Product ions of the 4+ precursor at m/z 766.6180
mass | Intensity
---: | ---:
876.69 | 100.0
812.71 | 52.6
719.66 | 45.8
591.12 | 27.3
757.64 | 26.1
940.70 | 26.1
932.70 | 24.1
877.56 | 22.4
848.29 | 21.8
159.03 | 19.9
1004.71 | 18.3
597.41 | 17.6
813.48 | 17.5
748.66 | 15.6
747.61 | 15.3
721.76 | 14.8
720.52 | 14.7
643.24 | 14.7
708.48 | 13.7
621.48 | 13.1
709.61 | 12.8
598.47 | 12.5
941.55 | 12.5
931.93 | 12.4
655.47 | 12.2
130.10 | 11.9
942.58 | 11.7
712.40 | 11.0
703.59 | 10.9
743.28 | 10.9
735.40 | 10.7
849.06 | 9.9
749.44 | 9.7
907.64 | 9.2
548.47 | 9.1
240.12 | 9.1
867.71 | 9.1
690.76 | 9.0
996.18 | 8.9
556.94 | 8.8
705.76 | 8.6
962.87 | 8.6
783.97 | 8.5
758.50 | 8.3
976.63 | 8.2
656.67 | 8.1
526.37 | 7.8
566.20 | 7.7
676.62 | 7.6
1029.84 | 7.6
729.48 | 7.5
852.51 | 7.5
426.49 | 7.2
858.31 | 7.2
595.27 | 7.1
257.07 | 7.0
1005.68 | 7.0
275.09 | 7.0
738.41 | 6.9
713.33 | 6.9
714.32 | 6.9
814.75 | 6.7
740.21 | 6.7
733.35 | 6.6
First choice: VGTPAASGAASWGAQGAGEGAEGPTRGDGPPAGAK
Reliability: fairly confident, 90%
Elemental formula: C128H199N41O47
Theoretical neutral mass: 3062.4442 Da
Share of listed intensity explained: 41%
Bonds covered: 10 of 34
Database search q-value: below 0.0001
Protein match: Nuclear transport factor 2 (Ntf2) domain-containing protein (TGME49_243960, S8GF98)
Protein positions: 549-583
Protein's organism: Toxoplasma gondii
Residues the ladder does not order: V1-W12, G13-A14, G20-A21, E22-D28, G29-A32, G33-K35
Fragment ions: 159.03 [imm. W] | 240.12 [b3-H2O+] | 257.07 [y3-H2O+] | 275.09 [y3+] | 566.20 [b7-H2O+] | 597.41 [y7+] | 655.47 [y14++] | 712.40 [y8+ or b9+] | 719.66 [y16++] | 783.97 [y17++] | 812.71 [y18++] | 848.29 [y19++] | 852.51 [b11-H2O+] | 876.69 [y20++] | 940.70 [y21++] | 1004.71 [y23++]

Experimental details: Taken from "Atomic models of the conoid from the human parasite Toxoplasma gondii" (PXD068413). Species sampled: Toxoplasma gondii. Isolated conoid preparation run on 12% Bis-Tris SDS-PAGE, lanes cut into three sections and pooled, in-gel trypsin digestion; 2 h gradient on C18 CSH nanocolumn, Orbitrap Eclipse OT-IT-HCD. enzyme=trypsin. Spectrometer: Orbitrap Eclipse. Low-resolution MS/MS; allow 0.5 m/z on fragment masses.